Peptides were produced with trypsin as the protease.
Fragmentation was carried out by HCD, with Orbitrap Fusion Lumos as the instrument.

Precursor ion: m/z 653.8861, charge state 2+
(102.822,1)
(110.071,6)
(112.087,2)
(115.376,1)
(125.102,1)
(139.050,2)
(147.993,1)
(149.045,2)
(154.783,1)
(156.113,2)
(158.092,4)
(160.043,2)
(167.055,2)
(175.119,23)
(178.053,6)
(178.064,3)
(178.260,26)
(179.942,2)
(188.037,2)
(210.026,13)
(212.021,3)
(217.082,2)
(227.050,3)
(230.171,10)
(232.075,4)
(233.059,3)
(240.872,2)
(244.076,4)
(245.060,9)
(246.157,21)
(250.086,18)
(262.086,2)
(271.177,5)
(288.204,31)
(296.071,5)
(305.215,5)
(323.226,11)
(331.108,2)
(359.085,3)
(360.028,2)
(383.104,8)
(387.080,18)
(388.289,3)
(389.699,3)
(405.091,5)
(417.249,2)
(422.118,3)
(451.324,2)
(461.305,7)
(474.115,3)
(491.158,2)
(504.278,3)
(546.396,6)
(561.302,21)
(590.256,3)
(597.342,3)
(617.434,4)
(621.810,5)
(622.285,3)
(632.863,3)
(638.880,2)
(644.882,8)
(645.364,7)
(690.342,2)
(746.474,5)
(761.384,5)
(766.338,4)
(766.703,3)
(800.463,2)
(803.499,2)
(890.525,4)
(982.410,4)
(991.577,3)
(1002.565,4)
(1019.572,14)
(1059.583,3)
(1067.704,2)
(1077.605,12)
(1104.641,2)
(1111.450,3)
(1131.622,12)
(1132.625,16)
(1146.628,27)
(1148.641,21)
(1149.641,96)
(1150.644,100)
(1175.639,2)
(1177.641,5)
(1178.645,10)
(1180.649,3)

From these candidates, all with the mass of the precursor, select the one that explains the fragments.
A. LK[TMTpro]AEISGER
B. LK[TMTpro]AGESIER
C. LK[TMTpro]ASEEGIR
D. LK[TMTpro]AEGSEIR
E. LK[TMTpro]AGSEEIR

The answer is D. In terms of matched b and y ions, the counts are 8 for A, 10 for B, 9 for C, 14 for D and 10 for E.

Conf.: secure
Identified fragments: 112.087: imm R-NH3, 158.092: y1-NH3, 175.119: y1, 271.177: y2-NH3, 288.204: y2, 305.215: whole tag, 417.249: y3, 504.278: y4, 546.396: b2, 561.302: y5, 597.342: y8²⁺, 617.434: b3, 644.882: p-H2O²⁺, 690.342: y6, 746.474: b4, 761.384: y7, 803.499: b5, 890.525: b6, 991.577: a7, 1019.572: b7